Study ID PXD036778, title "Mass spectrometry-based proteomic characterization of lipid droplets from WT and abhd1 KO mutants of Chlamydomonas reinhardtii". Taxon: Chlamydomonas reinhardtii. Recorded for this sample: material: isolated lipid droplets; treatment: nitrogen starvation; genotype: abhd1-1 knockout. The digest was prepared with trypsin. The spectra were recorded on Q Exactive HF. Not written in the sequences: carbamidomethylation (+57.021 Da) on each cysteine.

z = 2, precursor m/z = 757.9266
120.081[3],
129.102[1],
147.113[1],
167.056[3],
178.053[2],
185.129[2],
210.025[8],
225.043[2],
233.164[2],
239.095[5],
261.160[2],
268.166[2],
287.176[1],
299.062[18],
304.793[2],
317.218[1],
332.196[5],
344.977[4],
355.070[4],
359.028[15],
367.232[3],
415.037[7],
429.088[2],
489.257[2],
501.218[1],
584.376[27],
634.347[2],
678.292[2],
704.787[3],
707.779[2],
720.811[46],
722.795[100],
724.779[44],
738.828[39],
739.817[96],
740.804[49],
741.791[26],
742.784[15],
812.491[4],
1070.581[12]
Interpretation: IAFLEEEVPGLVAK
Reliability: 0.90
Modified residues: none; Elemental formula: C71H115N15O21; Calculated monoisotopic mass: 1513.8392 Da; Error: -0.4 ppm; Source protein: Uncharacterized protein (CHLRE_04g217800v5, A0A2K3DTE3); Protein positions: 401-414; Protein's organism: Chlamydomonas reinhardtii; Order not fixed by the main ion series: I1-A2, E7-V8, P9-L11, V12-A13
Fragment assignments: y1 at 147.113, y3 at 317.218, y6 at 584.376, y8 at 812.491, y10 at 1070.581, b2 at 185.129, b3 at 332.196, y1-H2O at 129.102, immonium F at 120.081